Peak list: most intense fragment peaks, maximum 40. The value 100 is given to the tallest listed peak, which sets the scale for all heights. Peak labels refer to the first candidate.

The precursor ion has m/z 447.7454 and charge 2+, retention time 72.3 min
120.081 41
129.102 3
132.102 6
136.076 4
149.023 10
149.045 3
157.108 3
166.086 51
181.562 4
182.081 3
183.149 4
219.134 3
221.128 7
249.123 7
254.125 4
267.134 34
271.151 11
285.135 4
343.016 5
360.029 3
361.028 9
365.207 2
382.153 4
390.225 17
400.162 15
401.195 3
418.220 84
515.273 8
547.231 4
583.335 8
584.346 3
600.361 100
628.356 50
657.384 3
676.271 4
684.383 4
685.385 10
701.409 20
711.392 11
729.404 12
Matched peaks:
120.081: imm F
166.086: y1
249.123: y2-H2O
254.125: b2-NH3
267.134: y2
271.151: b2
365.207: b6++
390.225: a3
401.195: b3-NH3
418.220: b3
515.273: b4
600.361: a5
628.356: b5
701.409: a6
711.392: b6-H2O
729.404: b6
Candidate peptides:
1. RNFPITF	98%
Modified residues: none; Molecular formula: C43H63N11O10; Calculated monoisotopic mass: 893.4759 Da; Precursor mass error: +0.3 ppm; Organism: Homo sapiens; Measured neutral mass: 893.476 Da; Order not shown by the fragments: R1-N2

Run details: Organism: Homo sapiens. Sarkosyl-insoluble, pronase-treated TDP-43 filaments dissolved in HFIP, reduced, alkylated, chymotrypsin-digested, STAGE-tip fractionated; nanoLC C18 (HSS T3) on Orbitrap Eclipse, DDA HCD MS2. Digested with chymotrypsin. Instrument and fragmentation method: Orbitrap Eclipse, HCD.